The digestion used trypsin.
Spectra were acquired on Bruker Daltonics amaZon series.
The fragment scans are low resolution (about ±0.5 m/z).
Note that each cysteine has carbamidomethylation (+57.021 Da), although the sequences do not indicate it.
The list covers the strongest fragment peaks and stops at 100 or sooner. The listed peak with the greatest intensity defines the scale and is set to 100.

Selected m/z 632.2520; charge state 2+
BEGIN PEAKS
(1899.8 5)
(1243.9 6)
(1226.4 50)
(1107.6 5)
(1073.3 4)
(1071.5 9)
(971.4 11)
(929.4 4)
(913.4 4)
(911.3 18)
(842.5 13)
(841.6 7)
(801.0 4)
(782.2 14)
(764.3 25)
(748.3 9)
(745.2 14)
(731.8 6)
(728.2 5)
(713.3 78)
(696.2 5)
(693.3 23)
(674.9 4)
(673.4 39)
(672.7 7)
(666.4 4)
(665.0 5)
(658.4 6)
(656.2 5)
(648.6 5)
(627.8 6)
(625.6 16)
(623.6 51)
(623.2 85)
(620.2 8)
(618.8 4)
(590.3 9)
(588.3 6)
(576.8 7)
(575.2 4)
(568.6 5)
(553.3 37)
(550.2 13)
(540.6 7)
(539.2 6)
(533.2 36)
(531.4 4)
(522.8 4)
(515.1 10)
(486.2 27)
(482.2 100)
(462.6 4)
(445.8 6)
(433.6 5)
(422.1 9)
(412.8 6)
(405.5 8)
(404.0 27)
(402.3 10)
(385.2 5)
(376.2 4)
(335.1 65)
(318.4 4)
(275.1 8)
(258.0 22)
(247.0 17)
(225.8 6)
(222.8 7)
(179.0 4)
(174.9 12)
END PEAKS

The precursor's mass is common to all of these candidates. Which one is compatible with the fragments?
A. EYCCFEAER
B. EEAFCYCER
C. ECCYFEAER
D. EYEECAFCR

The answer is D. How many b and y ions does each candidate match? 3 for A, 1 for B, 1 for C and 11 for D.

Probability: 0.99
Fragment matches: y1 (174.9) | y2 (335.1) | y3 (482.2) | y4 (553.3) | y5 (713.3) | y6 (842.5) | y7 (971.4) | y7²⁺ (486.2) | b3 (422.1) | b6 (782.2) | b7 (929.4) | y5-NH3 (696.2) | y6-H2O²⁺ (412.8) | b2-H2O (275.1) | b3-H2O (404.0) | b4-H2O (533.2) | b5-H2O (693.3) | b6-H2O (764.3) | b7-H2O (911.3) | b8-H2O (1071.5) | parent-H2O²⁺ (623.2)